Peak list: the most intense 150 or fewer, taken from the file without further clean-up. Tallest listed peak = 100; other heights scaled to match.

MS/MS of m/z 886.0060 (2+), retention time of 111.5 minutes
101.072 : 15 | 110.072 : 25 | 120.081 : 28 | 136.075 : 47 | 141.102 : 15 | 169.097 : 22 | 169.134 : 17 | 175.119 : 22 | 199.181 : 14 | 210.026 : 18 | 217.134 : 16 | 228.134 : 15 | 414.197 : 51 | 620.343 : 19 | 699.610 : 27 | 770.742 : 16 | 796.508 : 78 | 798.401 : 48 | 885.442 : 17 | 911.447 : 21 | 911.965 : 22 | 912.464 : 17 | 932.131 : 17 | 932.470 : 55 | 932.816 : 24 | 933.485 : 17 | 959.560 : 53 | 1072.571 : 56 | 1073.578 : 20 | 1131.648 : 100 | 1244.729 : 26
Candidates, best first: {"INGELITAYPQVVVVR": "99%"}
Monoisotopic mass: 1770.0040 Da | Bond coverage: 8 of 15 | Observed mass: 1769.997 Da | Order not fixed by the main ion series: I1-N2, G3-E4, T7-A8, Q11-V15
Ions assigned:
y1	175.119
y7	796.508
y8	959.560
y10	1131.648
y11	1244.729
b2	228.134
b4	414.197
b10	1072.571
immonium Q	101.072
immonium Y	136.075
b10 iso1	1073.578

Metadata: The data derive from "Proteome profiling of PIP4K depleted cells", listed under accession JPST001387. Sample from Homo sapiens. Sample conditions: strain: U2OS; material: cells. The enzyme used for digestion was trypsin. Spectrometer: Q Exactive.